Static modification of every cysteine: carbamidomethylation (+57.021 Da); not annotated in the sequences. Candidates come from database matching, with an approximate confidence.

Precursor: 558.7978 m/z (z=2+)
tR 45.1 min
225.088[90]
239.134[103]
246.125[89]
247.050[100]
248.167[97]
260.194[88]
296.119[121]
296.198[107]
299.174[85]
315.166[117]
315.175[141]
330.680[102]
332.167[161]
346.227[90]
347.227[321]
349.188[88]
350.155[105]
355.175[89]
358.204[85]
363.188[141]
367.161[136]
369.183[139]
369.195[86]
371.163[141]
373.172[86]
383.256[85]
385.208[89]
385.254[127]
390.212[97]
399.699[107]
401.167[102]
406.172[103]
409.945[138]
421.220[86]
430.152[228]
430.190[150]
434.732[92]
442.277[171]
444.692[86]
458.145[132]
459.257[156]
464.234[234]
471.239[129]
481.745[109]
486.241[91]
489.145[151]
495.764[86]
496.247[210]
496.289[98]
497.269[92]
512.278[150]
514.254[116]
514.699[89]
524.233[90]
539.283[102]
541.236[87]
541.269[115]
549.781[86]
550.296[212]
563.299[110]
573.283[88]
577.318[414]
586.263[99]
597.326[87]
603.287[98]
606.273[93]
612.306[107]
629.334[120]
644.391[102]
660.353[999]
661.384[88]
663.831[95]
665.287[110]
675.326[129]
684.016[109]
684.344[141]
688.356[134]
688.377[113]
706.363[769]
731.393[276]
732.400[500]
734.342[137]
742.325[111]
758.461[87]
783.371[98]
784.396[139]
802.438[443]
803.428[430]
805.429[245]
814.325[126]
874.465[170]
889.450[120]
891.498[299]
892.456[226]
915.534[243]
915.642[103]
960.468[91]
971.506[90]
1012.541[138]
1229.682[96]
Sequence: NSLAAPSESLK [very strong]
Chemical formula: C47H81N13O18
Calculated mass: 1115.5823 Da
Share of listed intensity explained: 18%
Cleavages seen: 6 of 10
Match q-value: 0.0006
Protein's organism: Schizosaccharomyces pombe
Assignments: y2 260.194; y3 347.227; y5 563.299; y6 660.353; y6++ 330.680; y7 731.393; y8 802.438; b3 315.166; b4-NH3 369.183; p-NH3++ 550.296
Further peaks fit a co-eluting peptide: EPSVELTDTK/2 at m/z 559.78, with y3 363.188; y4 464.234; y5 577.318; y6 706.363; y7 805.429; y8 892.456

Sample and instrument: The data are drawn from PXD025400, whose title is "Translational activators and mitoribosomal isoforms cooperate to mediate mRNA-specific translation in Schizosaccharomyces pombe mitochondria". Species sampled: Schizosaccharomyces pombe 927. Peptides were produced with trypsin as the protease. Spectrometer: timsTOF Pro.